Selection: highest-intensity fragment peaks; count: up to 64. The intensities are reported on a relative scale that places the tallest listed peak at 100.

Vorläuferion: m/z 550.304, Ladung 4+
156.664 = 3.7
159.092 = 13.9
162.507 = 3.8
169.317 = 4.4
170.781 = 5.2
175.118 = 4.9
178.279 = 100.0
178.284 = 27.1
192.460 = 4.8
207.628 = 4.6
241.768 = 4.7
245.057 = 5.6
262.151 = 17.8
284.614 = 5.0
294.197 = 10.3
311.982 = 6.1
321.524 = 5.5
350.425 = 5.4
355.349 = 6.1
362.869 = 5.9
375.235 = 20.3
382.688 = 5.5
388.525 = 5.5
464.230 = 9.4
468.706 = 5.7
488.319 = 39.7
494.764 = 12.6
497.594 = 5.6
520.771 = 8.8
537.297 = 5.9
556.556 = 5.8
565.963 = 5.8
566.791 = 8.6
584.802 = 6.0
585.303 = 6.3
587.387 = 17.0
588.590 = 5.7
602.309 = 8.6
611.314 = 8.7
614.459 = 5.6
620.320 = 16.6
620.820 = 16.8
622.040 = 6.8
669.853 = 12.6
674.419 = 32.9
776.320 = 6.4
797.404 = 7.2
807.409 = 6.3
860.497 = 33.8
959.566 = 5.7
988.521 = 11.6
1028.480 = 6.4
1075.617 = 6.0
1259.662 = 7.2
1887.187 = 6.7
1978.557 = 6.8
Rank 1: SQHTTLSTALQAVWSVLISR, confident, 99%
Formula: C97H160N28O30
Backbone bonds with an ion: 11 of 19
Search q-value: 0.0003
Source protein: Surfactin synthase subunit 3 (srfAC, Q08787)
Residues: 249-268
Organism: Bacillus subtilis
Labelled peaks: 175.118 = y1, 262.151 = y2, 375.235 = y3, 488.319 = y4, 587.387 = y5, 294.197 = y5++, 674.419 = y6, 860.497 = y7, 959.566 = y8, 464.230 = b9++, 520.771 = b10++, 584.802 = b11++, 620.320 = b12++, 669.853 = b13++, 611.314 = b12-H2O++, 797.404 = b15-H2O++, 159.092 = Imm-W, 585.303 = b11++ M+1, 620.820 = b12++ M+1

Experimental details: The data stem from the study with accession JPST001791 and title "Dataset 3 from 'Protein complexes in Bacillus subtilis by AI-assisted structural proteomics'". Biological source: Bacillus subtilis subsp. subtilis str. 168. Experimental condition: strain: 168; material: cells, soluble proteome; treatment: in-cell crosslinking with DSSO; extract: crosslinked peptides enriched by cation exchange and size exclusion chromatography. The digest was prepared with trypsin. Measured on Orbitrap Fusion Lumos.